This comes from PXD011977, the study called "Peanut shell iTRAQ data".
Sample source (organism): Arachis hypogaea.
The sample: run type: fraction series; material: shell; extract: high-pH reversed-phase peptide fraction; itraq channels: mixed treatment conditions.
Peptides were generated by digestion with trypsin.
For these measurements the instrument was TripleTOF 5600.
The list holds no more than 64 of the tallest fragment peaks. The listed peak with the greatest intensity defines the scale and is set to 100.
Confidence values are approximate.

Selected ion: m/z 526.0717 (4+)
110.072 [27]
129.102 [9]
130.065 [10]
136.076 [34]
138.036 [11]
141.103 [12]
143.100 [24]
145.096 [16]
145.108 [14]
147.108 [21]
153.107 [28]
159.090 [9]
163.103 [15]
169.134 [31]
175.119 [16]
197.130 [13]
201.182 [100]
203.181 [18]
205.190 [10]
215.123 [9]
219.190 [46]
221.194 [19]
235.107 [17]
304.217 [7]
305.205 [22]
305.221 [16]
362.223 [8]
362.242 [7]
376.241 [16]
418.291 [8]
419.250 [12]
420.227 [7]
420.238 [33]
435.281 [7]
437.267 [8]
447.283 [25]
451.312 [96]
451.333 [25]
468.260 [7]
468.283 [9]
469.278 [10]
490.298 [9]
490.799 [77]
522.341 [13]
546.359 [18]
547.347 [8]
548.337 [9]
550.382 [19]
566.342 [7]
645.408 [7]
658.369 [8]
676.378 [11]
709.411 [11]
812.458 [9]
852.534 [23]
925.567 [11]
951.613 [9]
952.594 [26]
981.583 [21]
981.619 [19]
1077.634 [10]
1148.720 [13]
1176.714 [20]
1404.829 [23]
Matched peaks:
420.238: b1
451.312: y1
490.799: b3++
550.382: y2
645.408: b6++
852.534: b2
925.567: y5
952.594: a3
1077.634: b4
1148.720: a5
1176.714: b5
1404.829: b7
Ranking:
1) (+304.21)-DK(+304.21)QPVIDFVK(+304.21) - very high
Mods: an iTRAQ 8-plex tag on the N-terminus, an iTRAQ 8-plex tag on K2 and an iTRAQ 8-plex tag on K10; Intensity explained: 29%; Cleavages seen: 9 of 9; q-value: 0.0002; Neutral mass: 2100.258 Da